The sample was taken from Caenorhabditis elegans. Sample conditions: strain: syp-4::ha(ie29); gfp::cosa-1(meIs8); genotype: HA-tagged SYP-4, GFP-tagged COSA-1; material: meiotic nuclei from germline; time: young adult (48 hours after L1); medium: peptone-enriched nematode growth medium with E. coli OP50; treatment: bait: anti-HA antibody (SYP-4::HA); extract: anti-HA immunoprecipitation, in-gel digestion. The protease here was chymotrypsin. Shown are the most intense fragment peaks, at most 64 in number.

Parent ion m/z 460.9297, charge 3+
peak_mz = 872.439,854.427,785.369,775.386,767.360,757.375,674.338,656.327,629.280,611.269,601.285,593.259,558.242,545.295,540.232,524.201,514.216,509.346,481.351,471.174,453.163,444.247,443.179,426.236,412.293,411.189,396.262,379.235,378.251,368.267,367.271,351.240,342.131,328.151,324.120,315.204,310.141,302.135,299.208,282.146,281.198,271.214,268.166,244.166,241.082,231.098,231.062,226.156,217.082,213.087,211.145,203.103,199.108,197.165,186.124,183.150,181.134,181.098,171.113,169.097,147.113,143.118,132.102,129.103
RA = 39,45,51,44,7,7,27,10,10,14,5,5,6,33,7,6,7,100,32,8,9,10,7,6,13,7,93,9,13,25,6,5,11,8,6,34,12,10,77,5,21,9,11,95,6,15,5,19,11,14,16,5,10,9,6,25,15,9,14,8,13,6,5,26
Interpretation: KGIPLPTETEAPK [confident, 99%]
PTMs: none | Chemical formula: C62H105N15O20 | Error: +0.9 ppm | Cleavages seen: 11 of 12
Interpreted peaks: {"147.113": "y1", "244.166": "y2", "315.204": "y3", "444.247": "y4", "545.295": "y5", "674.338": "y6", "775.386": "y7", "872.439": "y8", "186.124": "b2", "299.208": "b3", "396.262": "b4", "509.346": "b5", "129.103": "y1-18", "226.156": "y2-18", "426.236": "y4-18", "656.327": "y6-18", "757.375": "y7-18", "854.427": "y8-18", "169.097": "b2-17", "281.198": "b3-18", "378.251": "b4-18", "379.235": "b4-17", "271.214": "a3", "368.267": "a4", "481.351": "a5", "143.118": "GI-28 internal", "171.113": "GI internal", "181.098": "PT-18 internal", "183.150": "IP-28 internal", "199.108": "PT internal", "203.103": "TE-28 internal", "211.145": "IP internal", "213.087": "TE-18 internal", "231.098": "TE internal", "268.166": "GIP internal", "302.135": "TEA internal", "310.141": "PTE-18 internal", "328.151": "PTE internal", "558.242": "PTETE internal", "629.280": "PTETEA internal"}